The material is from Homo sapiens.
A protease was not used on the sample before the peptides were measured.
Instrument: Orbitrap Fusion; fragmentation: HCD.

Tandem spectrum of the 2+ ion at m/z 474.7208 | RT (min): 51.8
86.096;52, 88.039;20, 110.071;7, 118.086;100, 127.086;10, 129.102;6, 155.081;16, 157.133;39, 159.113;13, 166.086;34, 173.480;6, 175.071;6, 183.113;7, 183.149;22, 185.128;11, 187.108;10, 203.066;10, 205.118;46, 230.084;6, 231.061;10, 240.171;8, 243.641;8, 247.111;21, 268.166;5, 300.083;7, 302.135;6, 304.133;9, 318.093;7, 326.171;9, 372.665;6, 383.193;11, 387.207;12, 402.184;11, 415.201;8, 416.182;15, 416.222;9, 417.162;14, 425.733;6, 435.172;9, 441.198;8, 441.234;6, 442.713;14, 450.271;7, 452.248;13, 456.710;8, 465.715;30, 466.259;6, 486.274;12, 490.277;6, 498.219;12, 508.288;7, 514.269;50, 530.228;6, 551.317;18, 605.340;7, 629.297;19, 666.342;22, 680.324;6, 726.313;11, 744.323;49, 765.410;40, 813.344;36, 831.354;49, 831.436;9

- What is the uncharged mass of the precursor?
  Computed: 947.427 Da. Method: (m/z − 1.00728) × 2.

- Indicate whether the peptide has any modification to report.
  Yes: oxidation on M2.

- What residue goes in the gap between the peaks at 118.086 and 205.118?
  Gap 87.032: serine (S), residue mass 87.032.

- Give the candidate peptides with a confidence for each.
  - VM(ox)GPIDDSV [near certain]

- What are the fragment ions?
  86.10 (imm L/I), 88.04 (imm D), 118.09 (y1), 127.09 (GP-CO internal), 155.08 (GP internal), 175.07 (DS-CO internal), 183.11 (b2-CH4SO), 187.11 (y2-H2O), 203.07 (DS internal), 205.12 (y2), 231.06 (DD internal), 247.11 (b2), 268.17 (GPI internal), 300.08 (DDS-H2O internal), 302.14 (y3-H2O), 304.13 (b3), 318.09 (DDS internal), 326.17 (PID internal), 383.19 (GPID internal), 415.20 (M(ox)GPI internal), 417.16 (y4-H2O), 435.17 (y4), 441.20 (PIDD internal), 450.27 (b5-CH4SO), 465.72 (precursor-H2O++), 486.27 (a5), 514.27 (b5), 629.30 (b6), 680.32 (b7-CH4SO), 726.31 (b7-H2O), 744.32 (b7), 813.34 (b8-H2O), 831.35 (b8)

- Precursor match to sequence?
  The calculated m/z comes out at 474.7208, for an error of +0.1 ppm.

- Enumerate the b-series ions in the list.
  b2, b3, b5, b6, b7 and b8.